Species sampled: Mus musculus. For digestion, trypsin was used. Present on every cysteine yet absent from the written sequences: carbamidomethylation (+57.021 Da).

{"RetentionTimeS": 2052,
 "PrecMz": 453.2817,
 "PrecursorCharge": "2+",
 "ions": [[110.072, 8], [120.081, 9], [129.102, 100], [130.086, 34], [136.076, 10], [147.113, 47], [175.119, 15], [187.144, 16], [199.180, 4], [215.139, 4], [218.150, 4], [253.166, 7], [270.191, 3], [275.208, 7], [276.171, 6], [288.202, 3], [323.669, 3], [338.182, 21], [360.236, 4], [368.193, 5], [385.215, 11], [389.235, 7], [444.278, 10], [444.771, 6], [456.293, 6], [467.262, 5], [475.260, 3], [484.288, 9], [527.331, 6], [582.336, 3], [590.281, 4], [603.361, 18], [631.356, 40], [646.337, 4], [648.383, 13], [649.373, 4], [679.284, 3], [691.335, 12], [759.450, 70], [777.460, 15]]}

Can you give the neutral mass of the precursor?
Evaluating 2 × (m/z − 1.00728) gives 904.549 Da.

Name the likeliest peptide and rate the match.
LRDVFKK (prob. 99%)

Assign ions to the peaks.
* 147.11 = y1+
* 275.21 = y2+
* 270.19 = b2+
* 385.22 = b3+
* 484.29 = b4+
* 631.36 = b5+
* 759.45 = b6+
* 129.10 = y1-H2O+
* 130.09 = y1-NH3+
* 253.17 = b2-NH3+
* 368.19 = b3-NH3+
* 467.26 = b4-NH3+
* 456.29 = a4+
* 603.36 = a5+
* 444.28 = precursor-H2O++
* 444.77 = precursor-NH3++
* 276.17 = internal-FK
* 120.08 = F immonium

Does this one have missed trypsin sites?
2: after R2 and K6.

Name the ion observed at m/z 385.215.
The ion b3+ accounts for m/z 385.215: the first 3 residues (LRD), charge 1+.

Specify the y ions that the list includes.
y1 and y2.